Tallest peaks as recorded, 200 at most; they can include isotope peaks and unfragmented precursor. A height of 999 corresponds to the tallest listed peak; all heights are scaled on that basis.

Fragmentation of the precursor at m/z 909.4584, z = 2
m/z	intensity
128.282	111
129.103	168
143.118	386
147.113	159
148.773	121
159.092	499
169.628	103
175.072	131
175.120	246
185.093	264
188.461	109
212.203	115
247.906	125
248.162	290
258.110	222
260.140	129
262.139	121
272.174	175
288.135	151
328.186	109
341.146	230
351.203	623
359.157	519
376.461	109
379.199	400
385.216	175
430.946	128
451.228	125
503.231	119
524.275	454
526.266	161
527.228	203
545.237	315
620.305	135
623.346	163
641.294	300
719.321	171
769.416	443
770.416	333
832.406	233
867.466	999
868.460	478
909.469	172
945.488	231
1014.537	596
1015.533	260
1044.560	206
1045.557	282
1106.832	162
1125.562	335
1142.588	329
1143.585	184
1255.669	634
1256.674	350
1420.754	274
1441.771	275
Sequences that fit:
  SSTTWLQFPFVFETK - probable
Precursor mass error: -0.7 ppm | Matched intensity: 49% | Observed mass: 1816.902 Da
Assignments: y7 = 867.466 | y10 = 1255.669 | y8 = 1014.537 | b4-H2O = 359.157 | immonium W = 159.092 | y4 = 524.275 | y10 iso1 = 1256.674 | y9-NH3 = 1125.562 | y9 = 1142.588 | b5-H2O = 545.237 | y2 = 248.162 | y11 = 1441.771 | y8 iso1 = 1015.533 | b3-H2O = 258.110 | y9 iso1 = 1143.585 | precursor²⁺ = 909.469 | y1-H2O = 129.103 | y5 = 623.346 | y1 = 147.113 | int TW = 288.135 | b2 = 175.072 | int TW-CO = 260.140

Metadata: The sample material stems from Mus musculus. Protein digestion was performed with trypsin. Fragment spectra were generated by HCD and measured on Q Exactive Plus.